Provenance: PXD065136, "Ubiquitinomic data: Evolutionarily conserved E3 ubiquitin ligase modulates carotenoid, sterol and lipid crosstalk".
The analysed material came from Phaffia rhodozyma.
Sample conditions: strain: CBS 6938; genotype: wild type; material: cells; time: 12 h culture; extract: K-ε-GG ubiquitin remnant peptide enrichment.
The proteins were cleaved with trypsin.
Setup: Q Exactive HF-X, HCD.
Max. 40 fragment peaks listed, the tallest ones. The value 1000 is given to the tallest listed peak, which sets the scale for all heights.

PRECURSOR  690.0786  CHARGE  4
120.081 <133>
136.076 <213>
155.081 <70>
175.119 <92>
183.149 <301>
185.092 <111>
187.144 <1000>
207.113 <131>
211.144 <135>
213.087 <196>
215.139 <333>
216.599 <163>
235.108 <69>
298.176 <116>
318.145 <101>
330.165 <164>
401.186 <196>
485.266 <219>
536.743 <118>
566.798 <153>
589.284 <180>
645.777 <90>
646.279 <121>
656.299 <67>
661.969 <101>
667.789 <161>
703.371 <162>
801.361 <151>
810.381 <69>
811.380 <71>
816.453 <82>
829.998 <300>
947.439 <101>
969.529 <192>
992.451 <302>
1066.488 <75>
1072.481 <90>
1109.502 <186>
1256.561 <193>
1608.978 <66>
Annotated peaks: {"120.081": "imm F", "136.076": "imm Y", "175.119": "y1", "183.149": "int PI-CO", "185.092": "int PS", "187.144": "a2", "207.113": "int SF-CO", "211.144": "int PI", "213.087": "int DP", "215.139": "b2", "235.108": "int SF", "298.176": "int PIS", "330.165": "b3", "401.186": "y6++", "536.743": "y9++", "589.284": "y4", "661.969": "y18+++", "801.361": "y6", "992.451": "y18++", "1072.481": "y9", "1109.502": "y20++", "1256.561": "y11"}
Best hit: TLDPISFPTGSHFTPSPSSPDYHNR [fairly confident, 90%]
Mods: none | Chemical formula: C123H177N33O40 | Error: +0.8 ppm | Share of listed intensity explained: 67% | Cleavages seen: 9 of 24 | Measured neutral mass: 2756.285 Da | Stretches of unproven order: T1-L2, P4-I5, S6-F7, P8-T14, P15-S16, P17-S19, P20-D21, Y22-N24